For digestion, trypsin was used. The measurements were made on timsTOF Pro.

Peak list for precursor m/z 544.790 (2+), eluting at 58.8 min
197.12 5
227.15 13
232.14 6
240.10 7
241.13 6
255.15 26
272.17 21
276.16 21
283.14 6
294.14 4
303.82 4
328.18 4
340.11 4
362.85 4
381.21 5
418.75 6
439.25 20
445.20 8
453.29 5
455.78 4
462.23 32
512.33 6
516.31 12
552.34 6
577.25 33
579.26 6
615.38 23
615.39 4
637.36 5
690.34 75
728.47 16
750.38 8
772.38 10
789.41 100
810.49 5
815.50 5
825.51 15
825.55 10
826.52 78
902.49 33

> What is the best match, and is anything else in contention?
WLVLDADTR (99%)

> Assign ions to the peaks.
276.16 -> y2, 462.23 -> y4, 577.25 -> y5, 690.34 -> y6, 789.41 -> y7, 902.49 -> y8, 512.33 -> b4, 445.20 -> y4-NH3, 772.38 -> y7-NH3, 272.17 -> a2

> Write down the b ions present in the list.
b4.